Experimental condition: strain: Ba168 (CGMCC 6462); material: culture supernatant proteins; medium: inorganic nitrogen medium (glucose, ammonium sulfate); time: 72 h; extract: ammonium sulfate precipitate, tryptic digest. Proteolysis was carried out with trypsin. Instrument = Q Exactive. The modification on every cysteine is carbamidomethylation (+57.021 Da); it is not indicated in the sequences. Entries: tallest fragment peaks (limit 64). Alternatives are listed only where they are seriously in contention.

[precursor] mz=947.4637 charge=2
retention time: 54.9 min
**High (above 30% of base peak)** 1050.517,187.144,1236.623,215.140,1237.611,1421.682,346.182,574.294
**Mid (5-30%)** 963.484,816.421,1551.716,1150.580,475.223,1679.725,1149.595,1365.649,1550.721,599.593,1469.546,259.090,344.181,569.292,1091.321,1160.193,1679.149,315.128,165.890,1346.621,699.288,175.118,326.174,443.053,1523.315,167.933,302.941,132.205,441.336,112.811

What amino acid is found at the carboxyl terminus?
Arginine (R)

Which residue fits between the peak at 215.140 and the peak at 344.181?
The observed gap, 129.041, agrees with the residue mass of glutamate (E), 129.043.

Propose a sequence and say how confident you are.
TLEEGQSVSFEIVEGNR
How sure: 99%
Other contenders: none

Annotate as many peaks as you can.
| m/z | ion |
|---|---|
| 175.118 | y_1 |
| 346.182 | y_3 |
| 475.223 | y_4 |
| 574.294 | y_5 |
| 816.421 | y_7 |
| 963.484 | y_8 |
| 1050.517 | y_9 |
| 1149.595 | y_10 |
| 1236.623 | y_11 |
| 1421.682 | y_13 |
| 1550.721 | y_14 |
| 215.140 | b_2 |
| 344.181 | b_3 |
| 326.174 | b_3-H2O |
| 187.144 | a_2 |
| 259.090 | EE internal |
| 315.128 | EGQ internal |
| 1551.716 | y_14 13C |

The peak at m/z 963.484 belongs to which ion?
Ion: y_8. m/z: 963.484. Corresponds to the last 8 residues (FEIVEGNR), charge 1+.

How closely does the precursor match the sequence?
m/z calculated: 947.4631. Resulting error: +0.7 ppm.

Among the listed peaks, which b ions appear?
b2 and b3.